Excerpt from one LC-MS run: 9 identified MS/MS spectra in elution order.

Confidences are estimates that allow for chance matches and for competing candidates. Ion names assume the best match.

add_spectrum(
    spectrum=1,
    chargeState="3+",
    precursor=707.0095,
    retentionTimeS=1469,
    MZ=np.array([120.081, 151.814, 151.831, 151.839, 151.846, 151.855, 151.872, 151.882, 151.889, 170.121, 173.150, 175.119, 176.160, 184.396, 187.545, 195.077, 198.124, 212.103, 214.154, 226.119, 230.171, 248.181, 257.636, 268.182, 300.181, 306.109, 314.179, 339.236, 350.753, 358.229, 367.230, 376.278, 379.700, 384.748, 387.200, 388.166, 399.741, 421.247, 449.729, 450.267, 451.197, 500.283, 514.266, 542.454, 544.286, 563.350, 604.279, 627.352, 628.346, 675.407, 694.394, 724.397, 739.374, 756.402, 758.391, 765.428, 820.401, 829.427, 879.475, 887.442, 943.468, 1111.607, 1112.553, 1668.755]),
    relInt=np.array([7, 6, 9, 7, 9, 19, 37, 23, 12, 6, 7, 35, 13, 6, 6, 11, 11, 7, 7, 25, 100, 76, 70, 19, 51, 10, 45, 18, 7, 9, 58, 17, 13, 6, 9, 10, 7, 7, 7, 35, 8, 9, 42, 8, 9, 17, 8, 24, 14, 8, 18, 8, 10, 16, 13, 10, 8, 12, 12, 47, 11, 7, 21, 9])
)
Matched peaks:
- y1, 175.119
- y3, 451.197
- y6, 820.401
- b1, 367.230
- b2, 514.266
- b2^2, 257.636
- b3, 627.352
- b3^2, 314.179
- b4, 758.391
- b4^2, 379.700
- b5, 829.427
- b6, 943.468
- y3-CH4SO, 387.200
- y4-CH4SO, 500.283
- y5-CH4SO, 628.346
- y6-CH4SO, 756.402
- y7-CH4SO, 887.442
- y9-CH4SO, 1112.553
- b2-CH4SO, 450.267
- b3-CH4SO, 563.350
- b4-CH4SO, 694.394
- b5-CH4SO, 765.428
- b6-CH4SO, 879.475
- a1, 339.236
- QMQ internal, 388.166
- tag ion, 230.171
Proposed peptide: (tmt)-HM(ox)IMANPQMQQLM(ox)ER [98%]
Mods: a TMT 6/10/11-plex tag on the N-terminus, oxidation on M2 and oxidation on M13; Error: +1.0 ppm; Intensity explained: 57%; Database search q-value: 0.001; From protein: Ubiquilin-4 (Ubqln4, D4A3P1); Protein positions: 211-225; Species: Rattus norvegicus

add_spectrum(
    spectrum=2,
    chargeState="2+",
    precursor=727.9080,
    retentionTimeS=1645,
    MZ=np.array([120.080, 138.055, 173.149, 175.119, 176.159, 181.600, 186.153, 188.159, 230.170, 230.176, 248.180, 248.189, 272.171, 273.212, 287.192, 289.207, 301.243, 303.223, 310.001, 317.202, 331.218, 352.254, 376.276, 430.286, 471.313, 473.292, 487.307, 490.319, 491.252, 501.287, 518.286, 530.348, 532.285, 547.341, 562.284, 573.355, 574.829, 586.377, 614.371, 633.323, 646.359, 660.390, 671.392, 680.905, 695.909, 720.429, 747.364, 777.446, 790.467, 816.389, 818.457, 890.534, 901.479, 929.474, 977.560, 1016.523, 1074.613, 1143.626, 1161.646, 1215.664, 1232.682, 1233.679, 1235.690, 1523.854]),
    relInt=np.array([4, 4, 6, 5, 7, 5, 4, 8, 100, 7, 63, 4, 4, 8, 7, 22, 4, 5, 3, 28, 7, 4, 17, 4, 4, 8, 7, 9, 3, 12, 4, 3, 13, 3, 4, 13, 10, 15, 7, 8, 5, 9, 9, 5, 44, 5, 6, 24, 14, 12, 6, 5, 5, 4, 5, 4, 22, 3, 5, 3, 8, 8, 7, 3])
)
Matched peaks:
- y1, 376.276
- y2, 490.319
- b1, 317.202
- b3, 501.287
- b4, 614.371
- b5, 671.392
- b6, 818.457
- y3-CH4SO, 573.355
- y4-CH4SO, 720.429
- y5-CH4SO, 777.446
- y6-CH4SO, 890.534
- y7-CH4SO, 977.560
- y8-CH4SO, 1074.613
- a1, 289.207
- a3, 473.292
- a4, 586.377
- a6, 790.467
- prec-CH4SO^2, 695.909
- imm. F, 120.080
- tag ion, 230.170
Proposed peptide: (tmt)-SPSIGFM(ox)NK(tmt) [99%]
Mods: a TMT 6/10/11-plex tag on the N-terminus, oxidation on M7 and a TMT 6/10/11-plex tag on K9; Error: +0.7 ppm; Intensity explained: 55%; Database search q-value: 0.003

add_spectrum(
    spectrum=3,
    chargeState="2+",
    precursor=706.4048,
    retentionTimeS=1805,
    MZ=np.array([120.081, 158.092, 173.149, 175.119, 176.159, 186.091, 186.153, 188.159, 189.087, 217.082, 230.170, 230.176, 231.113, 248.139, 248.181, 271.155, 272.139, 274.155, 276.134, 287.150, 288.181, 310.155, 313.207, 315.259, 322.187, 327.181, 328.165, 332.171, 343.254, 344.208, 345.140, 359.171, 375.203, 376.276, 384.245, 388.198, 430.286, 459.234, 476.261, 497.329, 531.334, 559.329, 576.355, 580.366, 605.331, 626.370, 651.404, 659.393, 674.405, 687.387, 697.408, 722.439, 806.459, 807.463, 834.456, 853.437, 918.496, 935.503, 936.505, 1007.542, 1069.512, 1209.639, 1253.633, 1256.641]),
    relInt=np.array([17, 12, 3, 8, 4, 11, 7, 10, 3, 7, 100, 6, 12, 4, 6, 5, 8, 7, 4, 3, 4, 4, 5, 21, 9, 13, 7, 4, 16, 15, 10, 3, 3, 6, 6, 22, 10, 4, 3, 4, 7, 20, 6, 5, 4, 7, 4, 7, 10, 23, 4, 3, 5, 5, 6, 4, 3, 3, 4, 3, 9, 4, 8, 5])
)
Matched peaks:
- y1, 376.276
- y3, 580.366
- y4, 651.404
- y5, 722.439
- y6-NH3, 834.456
- b2-CH4SO, 384.245
- b3-CH4SO, 497.329
- b4-CH4SO, 626.370
- prec-CH4SO^2, 674.405
- prec-H2O^2, 697.408
- imm. F, 120.081
- tag ion, 230.170
Proposed peptide: (tmt)-M(ox)AIEAAGFK(tmt) [90%]
Mods: a TMT 6/10/11-plex tag on the N-terminus, oxidation on M1 and a TMT 6/10/11-plex tag on K9; Error: +0.3 ppm; Intensity explained: 31%; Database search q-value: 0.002; From protein: Calpain-1 catalytic subunit (Capn1, P97571); Protein positions: 641-649; Species: Rattus norvegicus

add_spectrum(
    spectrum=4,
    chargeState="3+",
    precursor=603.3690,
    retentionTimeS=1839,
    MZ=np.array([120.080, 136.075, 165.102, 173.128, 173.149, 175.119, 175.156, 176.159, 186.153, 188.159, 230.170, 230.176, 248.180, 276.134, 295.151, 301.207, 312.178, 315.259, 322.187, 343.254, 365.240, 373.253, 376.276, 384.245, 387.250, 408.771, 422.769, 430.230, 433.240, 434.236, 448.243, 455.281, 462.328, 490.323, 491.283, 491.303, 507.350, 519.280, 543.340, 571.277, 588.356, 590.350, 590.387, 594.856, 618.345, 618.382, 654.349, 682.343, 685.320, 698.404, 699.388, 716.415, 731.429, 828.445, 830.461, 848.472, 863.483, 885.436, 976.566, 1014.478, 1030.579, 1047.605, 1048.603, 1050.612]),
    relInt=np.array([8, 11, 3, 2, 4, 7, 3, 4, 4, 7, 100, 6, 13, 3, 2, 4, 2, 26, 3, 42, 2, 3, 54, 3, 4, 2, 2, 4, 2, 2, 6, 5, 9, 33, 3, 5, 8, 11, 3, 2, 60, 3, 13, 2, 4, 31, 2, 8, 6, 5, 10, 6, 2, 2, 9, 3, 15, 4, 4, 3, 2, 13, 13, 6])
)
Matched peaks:
- y1, 376.276
- b3^2, 387.250
- b4^2, 422.769
- b6^2, 543.340
- imm. F, 120.080
- tag ion, 230.170
Proposed peptide: (tmt)-K(tmt)GEALQAFEK(tmt) [90%]
Mods: a TMT 6/10/11-plex tag on the N-terminus, a TMT 6/10/11-plex tag on K1 and a TMT 6/10/11-plex tag on K10; Error: +2.2 ppm; Intensity explained: 27%; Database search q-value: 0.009

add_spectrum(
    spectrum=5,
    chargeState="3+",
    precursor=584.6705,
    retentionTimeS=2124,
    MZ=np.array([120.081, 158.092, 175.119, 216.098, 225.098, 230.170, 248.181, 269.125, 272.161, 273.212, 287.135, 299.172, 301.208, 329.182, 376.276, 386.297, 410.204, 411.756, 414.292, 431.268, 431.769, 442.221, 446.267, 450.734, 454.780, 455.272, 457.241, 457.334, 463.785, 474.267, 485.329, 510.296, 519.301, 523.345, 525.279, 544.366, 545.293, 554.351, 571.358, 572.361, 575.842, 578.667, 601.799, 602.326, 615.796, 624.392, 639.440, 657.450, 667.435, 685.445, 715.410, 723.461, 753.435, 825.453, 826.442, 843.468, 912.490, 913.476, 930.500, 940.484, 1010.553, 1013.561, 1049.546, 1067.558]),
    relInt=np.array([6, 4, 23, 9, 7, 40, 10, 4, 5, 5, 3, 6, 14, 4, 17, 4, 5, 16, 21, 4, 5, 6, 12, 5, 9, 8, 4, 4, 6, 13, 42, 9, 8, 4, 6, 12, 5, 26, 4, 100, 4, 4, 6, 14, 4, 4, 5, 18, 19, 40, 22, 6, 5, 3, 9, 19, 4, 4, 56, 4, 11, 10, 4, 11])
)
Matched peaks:
- y1, 175.119
- y4, 474.267
- y5, 602.326
- y6, 715.410
- y7, 843.468
- y8, 930.500
- y9, 1067.558
- b1, 301.208
- b2, 414.292
- b3, 485.329
- b4, 572.361
- b5, 685.445
- b6^2, 411.756
- b7^2, 455.272
- b8^2, 519.301
- b9^2, 575.842
- y1-NH3, 158.092
- y2-NH3, 287.135
- y4-NH3, 457.241
- y7-H2O, 825.453
- y7-NH3, 826.442
- y8-H2O, 912.490
- y8-NH3, 913.476
- y9-H2O, 1049.546
- y9-H2O^2, 525.279
- b4-H2O, 554.351
- b5-H2O, 667.435
- b7-H2O^2, 446.267
- b8-H2O^2, 510.296
- a1, 273.212
- a2, 386.297
- a3, 457.334
- a4, 544.366
- a5, 657.450
- prec-H2O^3, 578.667
- SQ internal, 216.098
- HS internal, 225.098
- LAS internal, 272.161
- LQG internal, 299.172
- SQL internal, 329.182
- tag ion, 230.170
Proposed peptide: (tmt)-ALASIHSQLQGLER [99%]
Mods: a TMT 6/10/11-plex tag on the N-terminus; Error: +0.2 ppm; Intensity explained: 82%; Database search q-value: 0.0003

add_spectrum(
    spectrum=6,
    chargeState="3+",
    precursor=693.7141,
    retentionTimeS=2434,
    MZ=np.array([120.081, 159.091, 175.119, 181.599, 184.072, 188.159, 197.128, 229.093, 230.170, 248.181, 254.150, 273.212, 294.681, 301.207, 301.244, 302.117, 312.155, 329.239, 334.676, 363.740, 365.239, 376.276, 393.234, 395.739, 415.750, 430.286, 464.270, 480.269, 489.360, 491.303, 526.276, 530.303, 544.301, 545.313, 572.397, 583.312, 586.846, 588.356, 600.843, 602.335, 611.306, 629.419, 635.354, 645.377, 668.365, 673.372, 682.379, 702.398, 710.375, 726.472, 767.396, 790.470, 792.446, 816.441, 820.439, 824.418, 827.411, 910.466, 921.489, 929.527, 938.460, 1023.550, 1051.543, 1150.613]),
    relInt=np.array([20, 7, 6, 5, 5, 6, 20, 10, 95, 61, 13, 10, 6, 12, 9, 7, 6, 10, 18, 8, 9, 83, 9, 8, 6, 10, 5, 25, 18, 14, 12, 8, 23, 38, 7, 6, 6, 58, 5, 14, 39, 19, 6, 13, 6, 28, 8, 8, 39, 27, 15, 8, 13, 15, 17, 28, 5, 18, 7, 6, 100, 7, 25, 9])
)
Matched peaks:
- y1, 376.276
- y2, 491.303
- y3, 588.356
- y3^2, 294.681
- y4, 702.398
- y5, 816.441
- y6, 929.527
- b1, 393.234
- b2, 480.269
- b3, 611.306
- b4, 710.375
- b5, 767.396
- b6, 824.418
- b7, 938.460
- b8, 1051.543
- b9, 1150.613
- a1, 365.239
- a3, 583.312
- a4, 682.379
- a7, 910.466
- a8, 1023.550
- NN internal, 229.093
- tag ion, 230.170
Proposed peptide: (tmt)-YSMVGGNLVINNPDK(tmt) [99%]
Mods: a TMT 6/10/11-plex tag on the N-terminus and a TMT 6/10/11-plex tag on K15; Error: -1.5 ppm; Intensity explained: 54%; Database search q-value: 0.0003; From protein: Contactin-1 (Cntn1, Q63198); Protein positions: 91-105; Species: Rattus norvegicus

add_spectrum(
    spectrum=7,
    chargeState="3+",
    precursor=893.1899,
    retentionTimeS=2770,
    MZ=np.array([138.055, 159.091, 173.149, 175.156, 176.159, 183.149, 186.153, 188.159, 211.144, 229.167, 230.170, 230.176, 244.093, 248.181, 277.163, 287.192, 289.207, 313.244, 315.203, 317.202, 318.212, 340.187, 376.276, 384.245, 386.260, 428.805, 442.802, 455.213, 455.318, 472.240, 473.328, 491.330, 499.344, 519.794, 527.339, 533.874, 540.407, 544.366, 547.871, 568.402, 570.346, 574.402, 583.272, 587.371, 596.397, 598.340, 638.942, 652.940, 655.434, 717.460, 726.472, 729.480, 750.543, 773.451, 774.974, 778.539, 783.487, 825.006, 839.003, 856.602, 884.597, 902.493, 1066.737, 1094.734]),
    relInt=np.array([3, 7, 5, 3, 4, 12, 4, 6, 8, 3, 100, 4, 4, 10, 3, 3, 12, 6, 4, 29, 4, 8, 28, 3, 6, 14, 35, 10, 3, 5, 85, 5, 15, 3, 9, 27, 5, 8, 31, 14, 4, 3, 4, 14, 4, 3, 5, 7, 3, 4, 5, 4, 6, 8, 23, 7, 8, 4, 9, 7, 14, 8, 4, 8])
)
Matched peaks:
- y1, 376.276
- y2, 473.328
- y3, 587.371
- y4, 773.451
- y5, 902.493
- b1, 317.202
- b3, 527.339
- b4, 884.597
- b4^2, 442.802
- b5^2, 491.330
- b6, 1094.734
- b6^2, 547.871
- b7^2, 596.397
- b8^2, 652.940
- b9^2, 717.460
- b10^2, 774.974
- b11^2, 839.003
- y2-H2O, 455.318
- y3-NH3, 570.346
- a1, 289.207
- a2, 386.260
- a3, 499.344
- a4, 856.602
- a6, 1066.737
- PL-CO internal, 183.149
- PL internal, 211.144
- DQ internal, 244.093
- PLE internal, 340.187
- PLED internal, 455.213
- PLK(tmt) internal, 568.402
- PLEDQ internal, 583.272
- PLK(tmt)PL internal, 778.539
- imm. W, 159.091
- tag ion, 230.170
Proposed peptide: (tmt)-SPLK(tmt)PLPLEDQVEWNPK(tmt) [99%]
Mods: a TMT 6/10/11-plex tag on the N-terminus, a TMT 6/10/11-plex tag on K4 and a TMT 6/10/11-plex tag on K17; Error: +0.7 ppm; Intensity explained: 76%; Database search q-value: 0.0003; From protein: Lysophosphatidic acid phosphatase type 6 (Acp6, F6Q1U6); Protein positions: 51-67; Species: Rattus norvegicus

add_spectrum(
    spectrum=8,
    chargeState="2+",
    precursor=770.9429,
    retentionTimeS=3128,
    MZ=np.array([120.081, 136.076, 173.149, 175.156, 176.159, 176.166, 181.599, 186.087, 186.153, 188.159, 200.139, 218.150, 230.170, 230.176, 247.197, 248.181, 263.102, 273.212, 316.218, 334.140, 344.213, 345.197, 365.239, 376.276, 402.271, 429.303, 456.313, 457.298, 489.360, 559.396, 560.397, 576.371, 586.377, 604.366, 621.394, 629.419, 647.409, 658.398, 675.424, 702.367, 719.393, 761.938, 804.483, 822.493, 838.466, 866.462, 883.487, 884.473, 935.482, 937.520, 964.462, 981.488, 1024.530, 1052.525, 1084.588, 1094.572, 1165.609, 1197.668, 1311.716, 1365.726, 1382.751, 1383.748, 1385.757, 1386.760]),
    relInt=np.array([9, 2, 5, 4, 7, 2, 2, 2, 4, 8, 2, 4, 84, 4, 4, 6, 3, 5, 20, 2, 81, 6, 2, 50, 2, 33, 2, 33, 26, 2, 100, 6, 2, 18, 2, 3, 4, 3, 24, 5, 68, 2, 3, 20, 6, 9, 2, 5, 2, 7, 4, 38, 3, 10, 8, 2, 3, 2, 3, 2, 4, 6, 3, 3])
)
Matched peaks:
- y1, 376.276
- y2, 489.360
- y5, 838.466
- y7, 1084.588
- y8, 1197.668
- b1, 344.213
- b2, 457.298
- b3, 604.366
- b6, 937.520
- b7, 1052.525
- b8, 1165.609
- y3-H2O, 586.377
- a1, 316.218
- a2, 429.303
- a3, 576.371
- a7, 1024.530
- prec-H2O^2, 761.938
- imm. F, 120.081
- tag ion, 230.170
Proposed peptide: (tmt)-NIFVM(ox)SDIK(tmt) [99%]
Mods: a TMT 6/10/11-plex tag on the N-terminus, oxidation on M5 and a TMT 6/10/11-plex tag on K9; Error: -1.6 ppm; Intensity explained: 51%; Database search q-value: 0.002; From protein: Cilia and flagella associated protein 54 (Cfap54, A0A8I5ZKH9); Protein positions: 1097-1105; Species: Rattus norvegicus

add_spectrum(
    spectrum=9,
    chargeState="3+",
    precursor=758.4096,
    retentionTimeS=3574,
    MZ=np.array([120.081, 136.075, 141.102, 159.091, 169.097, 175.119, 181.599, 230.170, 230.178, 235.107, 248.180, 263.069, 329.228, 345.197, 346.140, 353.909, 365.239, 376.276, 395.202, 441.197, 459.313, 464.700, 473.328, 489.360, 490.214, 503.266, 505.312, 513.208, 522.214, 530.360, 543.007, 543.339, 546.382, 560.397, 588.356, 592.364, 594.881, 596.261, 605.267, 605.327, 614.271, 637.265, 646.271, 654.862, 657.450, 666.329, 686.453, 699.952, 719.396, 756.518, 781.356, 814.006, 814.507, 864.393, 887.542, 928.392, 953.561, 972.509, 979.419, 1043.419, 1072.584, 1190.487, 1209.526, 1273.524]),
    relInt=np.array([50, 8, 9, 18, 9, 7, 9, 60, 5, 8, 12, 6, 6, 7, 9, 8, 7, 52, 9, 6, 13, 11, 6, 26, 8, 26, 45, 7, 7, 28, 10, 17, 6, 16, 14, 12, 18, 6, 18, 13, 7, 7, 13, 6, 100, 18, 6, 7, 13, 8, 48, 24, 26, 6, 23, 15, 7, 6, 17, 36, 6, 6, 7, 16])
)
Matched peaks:
- y1, 376.276
- y2, 489.360
- y3, 560.397
- y4, 657.450
- y4^2, 329.228
- y5, 756.518
- b3, 503.266
- b4, 666.329
- b5, 781.356
- b6, 928.392
- b7, 1043.419
- b8, 1190.487
- b6-CH4SO, 864.393
- b7-CH4SO, 979.419
- b9-H2O, 1273.524
- PA-CO internal, 141.102
- PA internal, 169.097
- DM(ox) internal, 263.069
- imm. F, 120.081
- imm. Y, 136.075
- tag ion, 230.170
Proposed peptide: (tmt)-GTDYDM(ox)DFTLLVPALK(tmt) [99%]
Mods: a TMT 6/10/11-plex tag on the N-terminus, oxidation on M6 and a TMT 6/10/11-plex tag on K16; Error: +0.1 ppm; Intensity explained: 52%; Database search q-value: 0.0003; From protein: Nucleotidyltransferase MB21D2 (Mb21d2, D4ACS3); Protein positions: 111-126; Species: Rattus norvegicus

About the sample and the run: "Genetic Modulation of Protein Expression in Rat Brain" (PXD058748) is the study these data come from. The sample was sourced from Rattus norvegicus. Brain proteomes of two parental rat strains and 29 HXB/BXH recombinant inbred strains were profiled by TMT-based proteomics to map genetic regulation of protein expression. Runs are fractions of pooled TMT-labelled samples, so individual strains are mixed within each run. Digestion protease: trypsin. Spectra were recorded on Orbitrap Fusion using HCD fragmentation.